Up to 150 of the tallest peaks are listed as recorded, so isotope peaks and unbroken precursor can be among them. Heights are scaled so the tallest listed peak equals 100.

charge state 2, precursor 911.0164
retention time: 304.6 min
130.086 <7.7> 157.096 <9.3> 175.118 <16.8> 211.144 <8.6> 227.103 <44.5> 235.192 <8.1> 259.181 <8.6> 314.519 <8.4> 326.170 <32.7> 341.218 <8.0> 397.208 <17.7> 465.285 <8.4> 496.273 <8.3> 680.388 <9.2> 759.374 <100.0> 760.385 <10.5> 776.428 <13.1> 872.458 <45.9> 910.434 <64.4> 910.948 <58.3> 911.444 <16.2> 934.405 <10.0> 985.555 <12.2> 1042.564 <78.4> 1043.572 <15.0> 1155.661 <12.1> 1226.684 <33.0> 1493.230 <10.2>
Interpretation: VGLPEVALGILPGGSGTQR 0.99
Mods: none
Error: +1.5 ppm
Intensity explained: 67%
Backbone bonds with an ion: 10 of 18
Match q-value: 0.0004
Protein: Peroxisomal bifunctional enzyme (TRIADDRAFT_63801, B3RQJ3)
Neutral mass: 1820.018 Da
Ion assignments: b2 = 157.10, y1 = 175.12, internal-LP = 211.14, internal-PE = 227.10, internal-PEV = 326.17, internal-VALG = 341.22, internal-GLPE = 397.21, b5 = 496.27, y8 = 759.37, y16++ = 776.43, y9 = 872.46, y10 = 985.56, y11 = 1042.56, y11 13C = 1043.57, y12 = 1155.66, y13 = 1226.68

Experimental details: The sample comes from Trichoplax sp. H2. Conditions of this sample: material: whole animals. The sample was digested using trypsin. Tandem mass spectra were obtained on Q Exactive by means of HCD fragmentation.